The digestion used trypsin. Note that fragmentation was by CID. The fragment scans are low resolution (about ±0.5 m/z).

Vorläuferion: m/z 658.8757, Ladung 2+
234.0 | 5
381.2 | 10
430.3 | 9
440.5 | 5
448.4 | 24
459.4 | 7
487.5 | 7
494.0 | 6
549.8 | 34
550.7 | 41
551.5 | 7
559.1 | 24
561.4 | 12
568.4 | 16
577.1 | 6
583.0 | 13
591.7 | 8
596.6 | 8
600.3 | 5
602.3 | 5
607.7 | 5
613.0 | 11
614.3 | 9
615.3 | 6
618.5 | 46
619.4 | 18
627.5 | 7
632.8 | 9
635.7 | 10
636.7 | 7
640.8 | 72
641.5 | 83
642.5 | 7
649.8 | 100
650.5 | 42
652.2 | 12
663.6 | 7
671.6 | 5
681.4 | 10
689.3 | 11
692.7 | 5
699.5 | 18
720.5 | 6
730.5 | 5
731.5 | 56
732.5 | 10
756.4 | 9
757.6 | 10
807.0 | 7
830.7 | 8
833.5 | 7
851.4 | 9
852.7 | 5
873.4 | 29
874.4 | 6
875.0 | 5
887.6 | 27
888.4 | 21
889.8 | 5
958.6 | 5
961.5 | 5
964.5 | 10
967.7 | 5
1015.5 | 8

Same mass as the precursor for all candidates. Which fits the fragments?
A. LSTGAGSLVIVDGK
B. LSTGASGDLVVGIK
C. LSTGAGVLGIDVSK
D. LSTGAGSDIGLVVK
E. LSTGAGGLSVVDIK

Option C, LSTGAGVLGIDVSK.

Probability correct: 99%
Assignments:
430.3,b5
448.4,y4
459.4,a6
559.1,y12^2+
561.4,y5
568.4,b7-H2O
618.5,y6
619.4,y6 M+1
649.8,precursor-H2O^2+
671.6,a8
681.4,b8-H2O
699.5,b8
731.5,y7
732.5,y7 M+1
756.4,b9
830.7,y8
887.6,y9
958.6,y10